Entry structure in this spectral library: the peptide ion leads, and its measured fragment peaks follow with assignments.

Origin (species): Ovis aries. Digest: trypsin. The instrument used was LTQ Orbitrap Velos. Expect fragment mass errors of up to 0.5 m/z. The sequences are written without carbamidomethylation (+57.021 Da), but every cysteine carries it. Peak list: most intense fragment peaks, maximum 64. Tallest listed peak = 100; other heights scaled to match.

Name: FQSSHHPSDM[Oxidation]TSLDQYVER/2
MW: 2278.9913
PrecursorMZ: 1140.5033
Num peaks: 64
395.33 4
423.19 4
559.33 6 a5
569.46 4 b5-H2O
587.27 9 b5
588.37 3 b5 13C
676.50 4 y5-H2O
677.46 10 y5-NH3
678.46 7
679.27 5
688.50 3
694.41 51 y5
695.34 14 y5 13C
696.36 32 a6
697.40 8
707.40 9 b6-NH3
708.52 3 b6-NH3 13C
724.34 54 b6
725.38 22 b6 13C
809.59 3 y6
810.49 3
838.73 5
959.57 3 y16^2+
1009.63 9 y8
1010.68 4 y8 13C
1023.56 20 b9
1024.46 9 b9 13C
1070.65 3
1090.95 5
1099.83 11
1100.64 9
1108.78 100
1109.69 20
1110.78 6
1193.69 19
1194.77 10
1195.74 5
1257.66 27 y10
1258.81 9 y10 13C
1259.86 7
1395.94 7
1396.88 3
1459.98 7
1471.81 4 b13
1474.82 4
1475.78 4
1492.81 47
1493.91 30
1494.75 9
1522.83 21
1523.76 4
1524.84 8
1539.96 6
1556.83 72 y13
1557.82 37 y13 13C
1558.83 22
1586.84 15 b14
1587.80 7 b14 13C
1588.75 6
1629.99 4
1630.93 8
1631.90 3
1693.99 16 y14
1694.91 11 y14 13C
Match probability: 99%

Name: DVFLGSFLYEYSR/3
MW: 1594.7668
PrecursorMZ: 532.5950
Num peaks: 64
169.10 5
187.12 39 a2
215.06 24 b2
219.16 6
247.10 10
261.18 4
262.20 9 y2
265.11 7
286.14 5
293.15 7
316.20 6
317.21 4
359.31 15 y5^2+
360.34 5
362.16 23 b3
385.30 5
387.17 5
401.25 7
405.30 7
406.44 5
410.40 4
415.35 12
417.29 5
419.23 8
425.21 54 y3
429.00 4
433.29 5
445.33 8
449.37 6
457.38 4 b4-H2O
475.40 19 b4
486.38 8
487.30 16
488.44 6
489.25 8 y7^2+
497.23 4
501.48 5
502.30 12
504.30 26 a5
505.34 8
506.33 10
514.08 5
552.21 6
554.25 88 y4
555.18 7 y4 13C
561.45 9 y9^2+
568.41 6
586.27 9 b10^2+
617.89 10 y10^2+
619.37 13 b6
665.50 12
682.44 6
691.41 53 y11^2+
697.50 7
699.40 6 y5-H2O
717.41 100 y5
748.50 19 b7-H2O
766.49 27 b7
828.46 9
830.57 14 y6
861.59 9 b8-H2O
879.50 45 b8
1121.57 7 y9
1122.73 4 y9 13C
Match probability: 99%

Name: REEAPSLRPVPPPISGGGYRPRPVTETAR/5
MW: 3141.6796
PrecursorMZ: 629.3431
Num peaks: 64
286.09 4
347.30 5 y3
364.02 3
411.58 3
415.33 9 b3
416.26 3 b3 13C
437.46 3
438.30 3
458.34 4
470.40 14 b8^2+
471.45 7
486.30 10 b4
514.08 7
518.98 4
554.63 13
555.50 4
559.75 10
560.46 4
568.52 100 b10^2+
569.37 10
569.99 4
577.39 4 y5
593.45 3
638.13 7
652.29 6
670.41 28 b6
671.27 6 b6 13C
722.97 3
725.91 3
736.00 5
743.07 3
749.00 4
750.59 9
751.62 3
757.08 10
767.56 3
771.04 9
772.13 5
773.61 12 y7
774.58 8
775.68 3
776.88 4
780.41 4
781.24 3
782.77 3
783.65 8 b7
784.60 4 b7 13C
785.70 6
789.54 3
794.07 31
795.03 7
798.54 3
800.50 8
801.50 3
802.81 14 y15^2+
843.22 3
850.88 4
878.52 5
899.11 12
900.32 7
907.84 12 y17^2+
922.73 7
947.85 5
954.62 3
Match probability: 99%

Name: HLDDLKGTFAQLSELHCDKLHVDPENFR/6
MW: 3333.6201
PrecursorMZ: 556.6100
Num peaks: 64
223.14 6 a2
251.21 13 b2
260.11 6
331.91 16 y5^2+
388.47 6
392.26 16
431.67 7
434.27 10
436.31 18 y3
481.24 57 b4
482.23 17 b4 13C
487.23 7
500.11 8
505.42 38
514.50 49 b9^2+
515.41 11
519.15 8
520.65 6
522.54 6
526.69 6
527.69 8
528.32 10
529.29 6
559.65 11
560.77 6
566.45 6
576.27 7 b5-H2O
594.27 59 b5 or y14^3+
595.42 18
596.39 13
605.10 23
605.88 7
607.15 6
611.35 11
613.98 66 b11^2+
614.84 14
633.52 5
637.38 12
645.67 6
653.56 6
662.37 51 y5
663.42 23 y5 13C
666.39 100 y16^3+
667.57 33
670.47 9 b12^2+
671.54 6
697.85 14
699.82 6
704.01 86 y17^3+
704.99 13
722.35 10 b6
723.27 6
724.57 9
728.63 9
734.81 11
735.79 6
741.10 22
742.12 8
746.69 11 y18^3+
765.40 7 y12^2+
777.63 10
780.08 10
837.65 7
876.58 6 y7
Match probability: 99%